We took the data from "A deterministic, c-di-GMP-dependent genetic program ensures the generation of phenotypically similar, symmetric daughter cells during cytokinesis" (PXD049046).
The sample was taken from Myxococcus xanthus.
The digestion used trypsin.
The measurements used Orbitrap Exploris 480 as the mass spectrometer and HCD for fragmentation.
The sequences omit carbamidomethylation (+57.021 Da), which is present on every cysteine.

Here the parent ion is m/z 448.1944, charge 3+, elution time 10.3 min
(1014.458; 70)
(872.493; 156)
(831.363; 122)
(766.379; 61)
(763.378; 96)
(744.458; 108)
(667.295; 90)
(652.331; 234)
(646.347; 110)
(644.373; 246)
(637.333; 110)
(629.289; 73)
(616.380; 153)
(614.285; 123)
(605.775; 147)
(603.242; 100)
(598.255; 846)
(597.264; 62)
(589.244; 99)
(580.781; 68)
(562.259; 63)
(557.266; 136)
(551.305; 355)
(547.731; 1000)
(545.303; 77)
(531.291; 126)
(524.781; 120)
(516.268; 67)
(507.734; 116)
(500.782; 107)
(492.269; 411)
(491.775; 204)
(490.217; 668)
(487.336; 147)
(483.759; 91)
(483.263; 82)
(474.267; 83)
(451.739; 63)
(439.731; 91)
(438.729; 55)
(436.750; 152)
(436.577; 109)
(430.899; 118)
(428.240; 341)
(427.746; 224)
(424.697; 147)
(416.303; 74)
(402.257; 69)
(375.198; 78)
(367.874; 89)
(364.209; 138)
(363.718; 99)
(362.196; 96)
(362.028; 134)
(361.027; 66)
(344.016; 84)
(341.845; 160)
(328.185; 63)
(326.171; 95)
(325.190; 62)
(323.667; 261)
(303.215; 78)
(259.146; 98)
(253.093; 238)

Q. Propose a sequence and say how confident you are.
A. FTDMSDEDRAR (confidence 99%)

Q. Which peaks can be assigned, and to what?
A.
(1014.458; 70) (none)
(872.493; 156) (none)
(831.363; 122) (y(7)-NH3)
(766.379; 61) (none)
(763.378; 96) (none)
(744.458; 108) (none)
(667.295; 90) (none)
(652.331; 234) (none)
(646.347; 110) (none)
(644.373; 246) (none)
(637.333; 110) (none)
(629.289; 73) (none)
(616.380; 153) (none)
(614.285; 123) (none)
(605.775; 147) (none)
(603.242; 100) (none)
(598.255; 846) (y(10)^2)
(597.264; 62) (none)
(589.244; 99) (y(10)-H2O^2)
(580.781; 68) (none)
(562.259; 63) (none)
(557.266; 136) (none)
(551.305; 355) (none)
(547.731; 1000) (y(9)^2)
(545.303; 77) (none)
(531.291; 126) (none)
(524.781; 120) (none)
(516.268; 67) (none)
(507.734; 116) (none)
(500.782; 107) (none)
(492.269; 411) (none)
(491.775; 204) (none)
(490.217; 668) (y(8)^2)
(487.336; 147) (none)
(483.759; 91) (none)
(483.263; 82) (none)
(474.267; 83) (none)
(451.739; 63) (none)
(439.731; 91) (none)
(438.729; 55) (none)
(436.750; 152) (none)
(436.577; 109) (none)
(430.899; 118) (none)
(428.240; 341) (none)
(427.746; 224) (none)
(424.697; 147) (y(7)^2)
(416.303; 74) (none)
(402.257; 69) (y(3))
(375.198; 78) (none)
(367.874; 89) (none)
(364.209; 138) (none)
(363.718; 99) (none)
(362.196; 96) (none)
(362.028; 134) (none)
(361.027; 66) (none)
(344.016; 84) (none)
(341.845; 160) (none)
(328.185; 63) (none)
(326.171; 95) (none)
(325.190; 62) (none)
(323.667; 261) (y(5)^2)
(303.215; 78) (none)
(259.146; 98) (y(4)^2)
(253.093; 238) (none)